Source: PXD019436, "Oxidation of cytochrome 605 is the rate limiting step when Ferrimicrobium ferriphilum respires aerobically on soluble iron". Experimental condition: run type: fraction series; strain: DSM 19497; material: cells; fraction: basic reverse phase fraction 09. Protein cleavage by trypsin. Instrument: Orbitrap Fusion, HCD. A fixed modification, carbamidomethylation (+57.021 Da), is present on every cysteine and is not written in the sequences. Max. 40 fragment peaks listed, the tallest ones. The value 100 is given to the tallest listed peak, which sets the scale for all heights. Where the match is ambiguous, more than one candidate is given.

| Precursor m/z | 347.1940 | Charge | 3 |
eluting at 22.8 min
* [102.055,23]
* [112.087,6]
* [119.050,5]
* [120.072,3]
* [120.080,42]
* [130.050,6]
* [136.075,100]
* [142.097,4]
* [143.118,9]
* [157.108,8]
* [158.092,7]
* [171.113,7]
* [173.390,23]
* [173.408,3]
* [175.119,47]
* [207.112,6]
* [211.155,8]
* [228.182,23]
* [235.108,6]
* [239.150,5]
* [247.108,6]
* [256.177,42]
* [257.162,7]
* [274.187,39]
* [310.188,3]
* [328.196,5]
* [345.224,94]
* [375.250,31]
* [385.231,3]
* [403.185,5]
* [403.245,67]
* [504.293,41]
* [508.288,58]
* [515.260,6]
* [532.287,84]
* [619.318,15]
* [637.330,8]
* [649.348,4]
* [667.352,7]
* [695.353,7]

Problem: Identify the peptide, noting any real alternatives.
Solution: RVFEYAVR, confident, 99%

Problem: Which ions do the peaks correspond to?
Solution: 175.119 y1, 274.187 y2, 345.224 y3, 508.288 y4, 637.330 y5, 256.177 b2, 403.245 b3, 532.287 b4, 695.353 b5, 157.108 y1-H2O, 158.092 y1-NH3, 257.162 y2-NH3, 328.196 y3-NH3, 619.318 y5-H2O, 239.150 b2-NH3, 120.080 b2-NH3(2+), 385.231 b3-H2O, 515.260 b4-NH3, 228.182 a2, 375.250 a3, 504.293 a4, 667.352 a5, 143.118 int(AV-CO), 171.113 int(AV), 207.112 int(YA-CO), 235.108 int(YA), 102.055 imm(E), 112.087 imm(R-NH3), 136.075 imm(Y)

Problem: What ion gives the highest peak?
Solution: The m/z 136.075 peak is imm(Y), meaning the immonium ion of tyrosine.

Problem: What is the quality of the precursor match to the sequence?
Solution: The calculated m/z comes out at 347.1943, for an error of -0.9 ppm.